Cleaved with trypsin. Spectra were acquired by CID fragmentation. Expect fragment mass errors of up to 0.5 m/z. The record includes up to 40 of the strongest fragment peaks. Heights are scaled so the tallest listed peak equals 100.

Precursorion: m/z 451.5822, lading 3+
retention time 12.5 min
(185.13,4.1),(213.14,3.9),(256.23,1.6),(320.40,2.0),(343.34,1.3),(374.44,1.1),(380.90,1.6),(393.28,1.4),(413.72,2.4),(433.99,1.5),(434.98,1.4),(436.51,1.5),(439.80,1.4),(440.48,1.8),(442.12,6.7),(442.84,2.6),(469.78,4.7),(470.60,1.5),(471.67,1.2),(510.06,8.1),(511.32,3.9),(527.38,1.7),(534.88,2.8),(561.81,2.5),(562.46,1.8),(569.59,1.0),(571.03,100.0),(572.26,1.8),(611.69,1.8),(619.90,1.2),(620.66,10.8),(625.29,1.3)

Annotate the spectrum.
185.13 a2, 213.14 b2, 320.40 y5++, 469.78 y8++, 510.06 b5-H2O, 511.32 y4, 561.81 y10-H2O++, 571.03 y10++, 620.66 y11++

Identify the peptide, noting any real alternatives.
LVSDLADKHQAR (confidence 99%)

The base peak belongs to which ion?
Assignment for m/z 571.03: y10++, i.e. the last 10 residues (SDLADKHQAR), charge 2+.

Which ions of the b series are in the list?
b2.

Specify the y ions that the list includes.
y4, y5, y8, y10 and y11.